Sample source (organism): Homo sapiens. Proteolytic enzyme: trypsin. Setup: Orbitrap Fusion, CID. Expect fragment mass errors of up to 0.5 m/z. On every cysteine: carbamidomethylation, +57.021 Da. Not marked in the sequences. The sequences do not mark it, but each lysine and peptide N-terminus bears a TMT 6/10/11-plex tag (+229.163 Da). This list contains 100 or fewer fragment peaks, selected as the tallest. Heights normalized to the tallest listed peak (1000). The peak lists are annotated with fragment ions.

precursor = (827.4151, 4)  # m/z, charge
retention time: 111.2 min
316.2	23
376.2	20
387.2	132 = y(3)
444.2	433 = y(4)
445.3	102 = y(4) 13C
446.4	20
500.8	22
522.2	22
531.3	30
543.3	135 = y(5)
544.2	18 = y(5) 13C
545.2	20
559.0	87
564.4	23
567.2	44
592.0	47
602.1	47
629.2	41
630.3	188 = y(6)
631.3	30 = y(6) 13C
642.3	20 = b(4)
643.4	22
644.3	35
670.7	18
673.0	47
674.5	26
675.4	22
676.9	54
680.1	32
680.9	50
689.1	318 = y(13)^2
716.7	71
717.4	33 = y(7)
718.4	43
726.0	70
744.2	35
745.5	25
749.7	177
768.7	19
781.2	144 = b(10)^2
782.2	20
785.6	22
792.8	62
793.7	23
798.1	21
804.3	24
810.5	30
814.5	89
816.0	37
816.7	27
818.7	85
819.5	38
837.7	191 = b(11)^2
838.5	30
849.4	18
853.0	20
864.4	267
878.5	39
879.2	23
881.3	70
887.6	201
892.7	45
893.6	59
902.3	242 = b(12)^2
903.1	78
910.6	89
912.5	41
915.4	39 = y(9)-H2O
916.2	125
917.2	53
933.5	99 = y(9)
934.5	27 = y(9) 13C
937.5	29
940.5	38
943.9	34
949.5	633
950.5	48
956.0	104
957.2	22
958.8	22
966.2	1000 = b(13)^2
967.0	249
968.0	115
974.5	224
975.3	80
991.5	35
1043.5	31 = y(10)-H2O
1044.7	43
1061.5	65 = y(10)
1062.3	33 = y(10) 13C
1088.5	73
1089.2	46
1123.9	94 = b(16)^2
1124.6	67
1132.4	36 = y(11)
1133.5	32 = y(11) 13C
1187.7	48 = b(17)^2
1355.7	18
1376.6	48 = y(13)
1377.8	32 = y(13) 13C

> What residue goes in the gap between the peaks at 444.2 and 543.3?
Gap of 99.1 observed, consistent with residue mass 99.1 for valine (V).

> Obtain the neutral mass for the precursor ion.
Computed: 3305.631 Da. Method: (m/z − 1.00728) × 4.

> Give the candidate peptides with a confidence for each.
SEPVKEESSELEQPFAQDTSSVGPDR (high, 99%)

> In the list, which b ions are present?
b4, b10, b11, b12, b13, b16 and b17.

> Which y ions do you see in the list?
y3, y4, y5, y6, y7, y9, y10, y11 and y13.

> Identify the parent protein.
Scaffold attachment factor B1 (SAFB, Q15424), residues 227 to 252; number of other genes with the same peptide: 1.